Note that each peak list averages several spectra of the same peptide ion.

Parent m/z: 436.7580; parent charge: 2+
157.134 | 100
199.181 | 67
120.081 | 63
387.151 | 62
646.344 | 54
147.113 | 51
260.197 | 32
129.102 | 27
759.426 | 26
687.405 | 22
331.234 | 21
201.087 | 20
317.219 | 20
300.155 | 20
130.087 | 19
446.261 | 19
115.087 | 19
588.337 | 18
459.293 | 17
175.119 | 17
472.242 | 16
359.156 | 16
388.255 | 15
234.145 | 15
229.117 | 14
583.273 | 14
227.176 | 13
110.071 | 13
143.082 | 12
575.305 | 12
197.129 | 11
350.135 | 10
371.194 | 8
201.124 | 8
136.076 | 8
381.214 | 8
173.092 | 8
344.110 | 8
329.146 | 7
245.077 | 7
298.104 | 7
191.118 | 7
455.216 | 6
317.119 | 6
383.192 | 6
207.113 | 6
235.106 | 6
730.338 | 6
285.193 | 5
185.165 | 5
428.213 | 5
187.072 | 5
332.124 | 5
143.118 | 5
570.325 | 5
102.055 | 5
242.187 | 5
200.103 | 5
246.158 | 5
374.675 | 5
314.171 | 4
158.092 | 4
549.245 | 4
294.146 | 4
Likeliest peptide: ILAEDAIK
Estimated probability: 0.99
Calculated monoisotopic mass: 871.5015 Da
Share of listed intensity explained: 42%
Backbone bonds with an ion: 7 of 7
Species: Escherichia coli
Labelled peaks:
- 102.055: immonium E
- 129.102: y_1-H2O+
- 130.087: y_1-NH3+
- 147.113: y_1+
- 199.181: a_2+
- 227.176: b_2+
- 242.187: y_2-H2O+
- 260.197: y_2+
- 300.155: int(DAI)
- 314.171: int(LAE)
- 331.234: y_3+
- 387.151: int(AEDA)
- 446.261: y_4+
- 575.305: y_5+
- 646.344: y_6+
- 759.426: y_7+

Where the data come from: The specimen is from Escherichia coli. How were the ions fragmented? By HCD.